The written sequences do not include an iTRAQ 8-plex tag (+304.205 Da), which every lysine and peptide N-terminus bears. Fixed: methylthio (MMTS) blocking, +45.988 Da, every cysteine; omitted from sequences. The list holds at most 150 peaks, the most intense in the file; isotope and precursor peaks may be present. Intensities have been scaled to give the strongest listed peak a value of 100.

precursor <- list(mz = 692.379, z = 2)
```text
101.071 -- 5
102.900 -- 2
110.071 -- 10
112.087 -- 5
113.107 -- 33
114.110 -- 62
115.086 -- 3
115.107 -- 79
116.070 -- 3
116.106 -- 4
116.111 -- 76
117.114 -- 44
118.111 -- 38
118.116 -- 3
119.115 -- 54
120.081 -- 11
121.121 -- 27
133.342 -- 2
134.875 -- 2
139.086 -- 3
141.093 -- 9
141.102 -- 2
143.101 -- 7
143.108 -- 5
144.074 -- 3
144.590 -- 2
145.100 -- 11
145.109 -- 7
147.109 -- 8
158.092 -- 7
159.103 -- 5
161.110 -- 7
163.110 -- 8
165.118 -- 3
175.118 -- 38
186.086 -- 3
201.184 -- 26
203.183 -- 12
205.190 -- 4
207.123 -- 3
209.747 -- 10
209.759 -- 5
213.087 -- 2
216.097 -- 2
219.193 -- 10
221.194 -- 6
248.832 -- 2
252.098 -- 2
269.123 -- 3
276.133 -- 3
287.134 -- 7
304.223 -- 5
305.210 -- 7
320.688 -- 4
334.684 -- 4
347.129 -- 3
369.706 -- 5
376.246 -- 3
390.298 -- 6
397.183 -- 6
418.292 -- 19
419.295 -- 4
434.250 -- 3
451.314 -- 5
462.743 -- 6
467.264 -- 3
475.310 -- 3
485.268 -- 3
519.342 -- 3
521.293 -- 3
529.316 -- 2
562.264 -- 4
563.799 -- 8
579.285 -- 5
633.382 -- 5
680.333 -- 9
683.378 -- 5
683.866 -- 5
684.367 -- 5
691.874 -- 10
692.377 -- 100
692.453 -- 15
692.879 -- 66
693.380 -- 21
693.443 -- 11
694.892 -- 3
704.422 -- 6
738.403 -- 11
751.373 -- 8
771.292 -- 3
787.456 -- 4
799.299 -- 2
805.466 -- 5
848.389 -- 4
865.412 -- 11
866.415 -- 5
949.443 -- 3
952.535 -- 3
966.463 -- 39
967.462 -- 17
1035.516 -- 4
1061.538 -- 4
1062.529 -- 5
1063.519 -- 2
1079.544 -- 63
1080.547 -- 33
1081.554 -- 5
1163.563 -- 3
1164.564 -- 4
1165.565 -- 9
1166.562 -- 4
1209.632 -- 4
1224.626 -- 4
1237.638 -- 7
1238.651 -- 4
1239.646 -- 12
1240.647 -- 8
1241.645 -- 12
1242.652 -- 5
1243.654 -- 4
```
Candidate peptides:
1) LTNATFQER	0.99
Modified residues: only the fixed ones; Elemental formula: C53[13C]7H98N17[15N]O19; Calculated monoisotopic mass: 1382.7461 Da; Bonds covered: 7 of 8; Neutral mass: 1382.743 Da
Identified fragments: 175.118 -> y1, 579.285 -> y4, 680.333 -> y5, 751.373 -> y6, 865.412 -> y7, 966.463 -> y8, 418.292 -> b1, 519.342 -> b2, 633.382 -> b3, 704.422 -> b4, 805.466 -> b5, 952.535 -> b6, 1209.632 -> b8, 158.092 -> y1-NH3, 287.134 -> y2-NH3, 562.264 -> y4-NH3, 848.389 -> y7-NH3, 949.443 -> y8-NH3, 787.456 -> b5-H2O, 390.298 -> a1, 683.378 -> precursor-H2O++, 683.866 -> precursor-NH3++, 692.377 -> precursor++, 101.071 -> imm. Q, 112.087 -> imm. R-NH3, 305.210 -> cleaved tag, 113.107 -> reporter ion, 114.110 -> reporter ion, 115.107 -> reporter ion, 116.106 -> reporter ion, 116.111 -> reporter ion, 117.114 -> reporter ion, 118.111 -> reporter ion, 118.116 -> reporter ion, 119.115 -> reporter ion, 121.121 -> reporter ion, 419.295 -> b1 isotope, 684.367 -> precursor-NH3++ isotope, 692.879 -> precursor++ isotope, 693.380 -> precursor++ 2nd isotope, 866.415 -> y7 isotope, 967.462 -> y8 isotope

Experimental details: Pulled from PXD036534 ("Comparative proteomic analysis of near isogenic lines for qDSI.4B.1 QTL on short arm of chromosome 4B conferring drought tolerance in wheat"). Sample source (organism): Triticum aestivum. The sample: strain: near-isogenic line pair qDSI.4B.1-8; material: flag leaf; time: 7 days after anthesis; fraction: 8. Cleaved with trypsin. Instrument used: Q Exactive HF.